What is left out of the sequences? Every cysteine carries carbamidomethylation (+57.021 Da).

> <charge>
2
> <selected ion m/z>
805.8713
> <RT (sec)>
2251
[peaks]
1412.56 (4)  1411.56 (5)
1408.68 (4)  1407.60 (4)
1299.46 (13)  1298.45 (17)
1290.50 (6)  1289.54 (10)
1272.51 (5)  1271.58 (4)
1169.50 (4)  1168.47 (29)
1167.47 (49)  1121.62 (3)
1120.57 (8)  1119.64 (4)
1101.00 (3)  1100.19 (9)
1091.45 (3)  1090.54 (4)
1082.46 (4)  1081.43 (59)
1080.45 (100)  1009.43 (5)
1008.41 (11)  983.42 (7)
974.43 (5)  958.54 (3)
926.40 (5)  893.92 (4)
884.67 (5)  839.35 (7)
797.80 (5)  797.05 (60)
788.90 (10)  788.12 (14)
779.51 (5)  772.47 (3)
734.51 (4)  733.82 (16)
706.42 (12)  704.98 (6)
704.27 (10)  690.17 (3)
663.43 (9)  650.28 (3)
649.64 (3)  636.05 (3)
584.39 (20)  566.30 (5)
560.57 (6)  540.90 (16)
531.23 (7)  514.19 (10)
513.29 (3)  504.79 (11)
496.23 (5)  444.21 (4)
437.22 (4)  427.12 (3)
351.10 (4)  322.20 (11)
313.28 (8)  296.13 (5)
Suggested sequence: QALMSPGSCLEDFR
ID confidence: 0.99
Mods: only the fixed ones; Error: +3.2 ppm; Intensity explained: 71%; Cleavages seen: 10 of 13; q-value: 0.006; From protein: Collagen alpha-4(IV) chain (COL4A4, P53420); Neutral mass: 1609.728 Da; Peptide ends: one end was not made by the enzyme; Order not fixed by the main ion series: Q1-A2, C9-L10, F13-R14
Peak annotations: {"322.20": "y2", "437.22": "y3", "566.30": "y4", "839.35": "y6", "926.40": "y7", "983.42": "y8", "1080.45": "y9", "540.90": "y9++", "1167.47": "y10", "584.39": "y10++", "1298.45": "y11", "1411.56": "y12", "706.42": "y12++", "313.28": "b3", "444.21": "b4", "531.23": "b5", "772.47": "b8", "1289.54": "b12", "296.13": "b3-NH3", "427.12": "b4-NH3", "513.29": "b5-H2O", "514.19": "b5-NH3", "1271.58": "b12-H2O", "1272.51": "b12-NH3", "797.05": "precursor-H2O++", "1081.43": "y9 13C", "1168.47": "y10 13C", "1290.50": "b12 13C", "1299.46": "y11 13C", "1412.56": "y12 13C"}

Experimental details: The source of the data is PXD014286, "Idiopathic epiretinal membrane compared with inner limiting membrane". The origin of the sample is Homo sapiens. Sample details: material: epiretinal membrane; clinical group: idiopathic epiretinal membrane. Digestion was done with trypsin. Acquisition: CID on Orbitrap Fusion. Low-resolution MS/MS; allow 0.5 m/z on fragment masses.